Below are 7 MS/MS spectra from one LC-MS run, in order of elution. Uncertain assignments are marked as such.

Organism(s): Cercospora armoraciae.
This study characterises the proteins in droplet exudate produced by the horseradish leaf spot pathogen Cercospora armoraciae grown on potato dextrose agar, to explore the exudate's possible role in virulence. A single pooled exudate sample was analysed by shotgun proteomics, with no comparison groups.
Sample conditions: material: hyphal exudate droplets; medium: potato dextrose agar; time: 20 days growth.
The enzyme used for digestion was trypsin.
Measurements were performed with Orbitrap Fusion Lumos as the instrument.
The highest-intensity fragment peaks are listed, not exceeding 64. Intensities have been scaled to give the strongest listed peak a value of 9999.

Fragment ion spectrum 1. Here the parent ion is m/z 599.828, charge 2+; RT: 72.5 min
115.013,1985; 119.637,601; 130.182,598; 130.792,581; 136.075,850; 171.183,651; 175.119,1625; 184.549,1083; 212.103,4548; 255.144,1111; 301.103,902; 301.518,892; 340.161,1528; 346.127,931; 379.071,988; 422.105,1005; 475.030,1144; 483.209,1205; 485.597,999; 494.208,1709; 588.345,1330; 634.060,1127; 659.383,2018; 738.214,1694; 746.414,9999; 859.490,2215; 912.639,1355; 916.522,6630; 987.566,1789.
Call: GGPAGLSAASALAR (0.99)
Calculated mass: 1197.6466 Da
Backbone bonds with an ion: 7 of 13
Peaks accounted for:
  175.119 y1
  212.103 b3
  340.161 b5
  588.345 y6
  659.383 y7
  746.414 y8
  859.490 y9
  916.522 y10
  987.566 y11

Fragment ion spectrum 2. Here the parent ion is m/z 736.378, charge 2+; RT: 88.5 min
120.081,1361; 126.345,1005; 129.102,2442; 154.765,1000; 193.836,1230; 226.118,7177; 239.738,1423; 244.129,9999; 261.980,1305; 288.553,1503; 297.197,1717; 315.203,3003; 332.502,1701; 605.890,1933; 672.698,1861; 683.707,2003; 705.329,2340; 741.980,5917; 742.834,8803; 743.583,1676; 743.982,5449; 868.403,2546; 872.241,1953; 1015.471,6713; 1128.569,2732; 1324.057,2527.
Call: VSGVIFYSENIDK isolated at M+1 (0.90)
Calculated mass: 1469.7402 Da
Backbone bonds with an ion: 3 of 12
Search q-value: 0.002
Peaks accounted for:
  120.081 F immonium
  129.102 y1-H2O
  226.118 b3-H2O
  244.129 b3
  868.403 y7
  1015.471 y8

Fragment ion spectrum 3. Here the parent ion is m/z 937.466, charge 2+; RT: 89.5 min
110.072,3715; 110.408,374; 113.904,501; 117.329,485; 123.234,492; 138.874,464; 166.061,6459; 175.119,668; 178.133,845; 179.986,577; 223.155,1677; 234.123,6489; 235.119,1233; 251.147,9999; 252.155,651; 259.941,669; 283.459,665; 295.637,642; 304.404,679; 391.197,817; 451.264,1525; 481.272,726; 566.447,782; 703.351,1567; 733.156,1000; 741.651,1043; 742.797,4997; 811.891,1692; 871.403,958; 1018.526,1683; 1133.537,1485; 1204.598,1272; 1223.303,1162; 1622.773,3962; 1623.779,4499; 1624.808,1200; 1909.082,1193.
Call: IHPSSFADTTLHDYLR isolated at M+1 (0.90)
Calculated mass: 1871.9166 Da
Backbone bonds with an ion: 7 of 15
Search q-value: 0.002
Peaks accounted for:
  110.072 H immonium
  175.119 y1
  223.155 a2
  235.119 HP internal
  251.147 b2
  451.264 y3
  703.351 y5
  811.891 y14^2
  871.403 y15-H2O^2
  1018.526 y8
  1133.537 y9
  1204.598 y10
  1622.773 y14
  1623.779 y14 13C

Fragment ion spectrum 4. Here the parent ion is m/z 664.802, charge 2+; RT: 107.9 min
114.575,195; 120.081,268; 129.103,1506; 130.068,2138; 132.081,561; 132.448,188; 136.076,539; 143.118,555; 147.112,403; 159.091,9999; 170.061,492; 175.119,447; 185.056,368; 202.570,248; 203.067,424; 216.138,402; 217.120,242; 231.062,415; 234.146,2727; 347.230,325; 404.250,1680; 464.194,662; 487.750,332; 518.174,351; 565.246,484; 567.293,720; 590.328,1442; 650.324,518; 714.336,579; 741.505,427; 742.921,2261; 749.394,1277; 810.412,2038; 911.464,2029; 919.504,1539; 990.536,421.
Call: DDWTGYWGISK isolated at M+1 (0.99)
Calculated mass: 1326.5881 Da
Backbone bonds with an ion: 8 of 10
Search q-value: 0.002
Peaks accounted for:
  129.103 y1-H2O
  136.076 Y immonium
  147.112 y1
  159.091 W immonium
  203.067 a2
  216.138 y2-H2O
  217.120 y2-NH3
  231.062 b2
  234.146 y2
  347.230 y3
  404.250 y4
  464.194 GYWG internal
  590.328 y5
  810.412 y7
  911.464 y8

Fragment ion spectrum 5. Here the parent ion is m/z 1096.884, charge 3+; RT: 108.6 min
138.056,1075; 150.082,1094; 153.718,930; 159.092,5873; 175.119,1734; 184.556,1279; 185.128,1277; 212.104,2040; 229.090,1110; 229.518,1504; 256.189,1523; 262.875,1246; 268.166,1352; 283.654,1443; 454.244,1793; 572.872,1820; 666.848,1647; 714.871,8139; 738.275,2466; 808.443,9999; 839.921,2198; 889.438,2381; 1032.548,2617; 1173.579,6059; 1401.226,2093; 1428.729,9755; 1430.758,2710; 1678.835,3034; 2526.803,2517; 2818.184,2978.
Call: LATWLENNPN(+0.98)VAWVSYPGLESHPSHQLAR isolated at M+1 (0.60); alternatively LATWLENNPNVAWVSYPGLESHPSHQLAR isolated at M+2 (0.25)
Peaks accounted for (first sequence):
  159.092 W immonium
  175.119 y1
  185.128 b2
  212.104 NP internal
  268.166 b3-H2O
  454.244 b4-H2O
  714.871 y13^2
  808.443 y7
  839.921 y15^2
  1173.579 y21^2
  1428.729 y13
  1678.835 y15

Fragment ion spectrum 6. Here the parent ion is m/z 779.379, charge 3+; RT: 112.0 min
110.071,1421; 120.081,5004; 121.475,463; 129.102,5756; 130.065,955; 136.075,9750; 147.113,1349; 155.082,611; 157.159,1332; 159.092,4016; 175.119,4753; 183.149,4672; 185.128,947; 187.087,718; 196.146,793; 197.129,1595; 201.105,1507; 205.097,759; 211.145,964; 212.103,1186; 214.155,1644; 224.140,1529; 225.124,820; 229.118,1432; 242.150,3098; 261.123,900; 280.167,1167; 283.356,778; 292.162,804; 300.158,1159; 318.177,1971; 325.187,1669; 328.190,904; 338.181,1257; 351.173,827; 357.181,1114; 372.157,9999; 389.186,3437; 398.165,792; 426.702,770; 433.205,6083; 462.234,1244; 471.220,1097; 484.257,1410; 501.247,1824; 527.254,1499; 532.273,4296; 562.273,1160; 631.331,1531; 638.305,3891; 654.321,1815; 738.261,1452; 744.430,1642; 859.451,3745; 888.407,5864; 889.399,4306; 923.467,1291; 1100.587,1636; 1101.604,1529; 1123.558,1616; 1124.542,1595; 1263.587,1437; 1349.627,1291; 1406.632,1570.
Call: QLM(+15.99)LPISEGSGGFISYHYYR isolated at M+2 (0.90)
Calculated mass: 2333.1151 Da
Backbone bonds with an ion: 8 of 19
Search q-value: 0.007
Peaks accounted for:
  110.071 H immonium
  120.081 F immonium
  136.075 Y immonium
  175.119 y1
  183.149 LP-CO internal
  205.097 GF internal
  211.145 LP internal
  214.155 a2
  224.140 b2-H2O
  225.124 b2-NH3
  242.150 b2
  325.187 b3-CH4SO
  338.181 y2
  372.157 b3-NH3
  389.186 b3
  484.257 b4-H2O
  501.247 y3
  638.305 y4
  888.407 y6
  1349.627 y11

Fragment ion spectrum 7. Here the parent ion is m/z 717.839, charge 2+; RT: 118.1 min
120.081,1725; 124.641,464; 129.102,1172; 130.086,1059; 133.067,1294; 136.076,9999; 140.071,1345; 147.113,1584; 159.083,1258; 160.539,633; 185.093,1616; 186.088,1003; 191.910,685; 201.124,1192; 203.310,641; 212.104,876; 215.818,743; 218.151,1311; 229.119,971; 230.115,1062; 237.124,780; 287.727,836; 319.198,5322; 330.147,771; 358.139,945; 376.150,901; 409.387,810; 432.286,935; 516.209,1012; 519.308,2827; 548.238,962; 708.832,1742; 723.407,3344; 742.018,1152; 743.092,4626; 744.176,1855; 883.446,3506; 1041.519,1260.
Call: QTYGTC(+57.02)GFSITAK isolated at M+1 (0.99)
Calculated mass: 1432.6657 Da
Backbone bonds with an ion: 9 of 12
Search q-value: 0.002
Peaks accounted for:
  120.081 F immonium
  129.102 y1-H2O
  130.086 y1-NH3
  136.076 Y immonium
  147.113 y1
  201.124 y2-NH3
  212.104 b2-H2O
  218.151 y2
  230.115 b2
  319.198 y3
  376.150 b3-NH3
  432.286 y4
  519.308 y5
  708.832 precursor-NH3^2
  723.407 y7
  883.446 y8
  1041.519 y10